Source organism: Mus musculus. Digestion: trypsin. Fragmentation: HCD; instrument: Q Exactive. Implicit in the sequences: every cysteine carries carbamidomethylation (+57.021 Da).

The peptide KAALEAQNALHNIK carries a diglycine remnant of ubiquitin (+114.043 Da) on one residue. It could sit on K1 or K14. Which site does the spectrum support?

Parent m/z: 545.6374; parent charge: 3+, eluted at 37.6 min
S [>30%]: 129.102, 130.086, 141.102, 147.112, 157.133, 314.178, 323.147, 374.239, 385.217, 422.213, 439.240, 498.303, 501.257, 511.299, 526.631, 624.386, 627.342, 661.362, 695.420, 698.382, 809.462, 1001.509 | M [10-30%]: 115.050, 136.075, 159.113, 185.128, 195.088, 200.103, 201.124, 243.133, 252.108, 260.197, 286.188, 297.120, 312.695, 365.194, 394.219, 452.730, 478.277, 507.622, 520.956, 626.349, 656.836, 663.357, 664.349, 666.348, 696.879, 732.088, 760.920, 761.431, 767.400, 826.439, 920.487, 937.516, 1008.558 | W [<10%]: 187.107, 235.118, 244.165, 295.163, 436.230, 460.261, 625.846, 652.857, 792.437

Site: K1. Peptide: K(+114.04)AALEAQNALHNIK. The evidence from y4 at 511.299, y5 at 624.386 and b5 at 627.342 fits K1 and not K14.

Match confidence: 0.99
Fragment assignments:
129.102: y1-H2O
511.299: y4
809.462: y7
627.342: b5
624.386: y5
147.112: y1
695.420: y6
374.239: y3
698.382: b6
385.217: b3
498.303: b4
314.178: b2
661.362: y12++
130.086: y1-NH3
157.133: internal AL-CO
1008.558: y9
937.516: y8
260.197: y2
185.128: internal AL
243.133: internal LE
365.194: internal LHN
252.108: internal HN
826.439: b7
312.695: y5++
696.879: y13++
200.103: internal AQ
920.487: y8-NH3
286.188: a2
626.349: y11++ M+1
478.277: internal LHNI
625.846: y11++
792.437: y7-NH3
436.230: internal NALH
652.857: y12-NH3++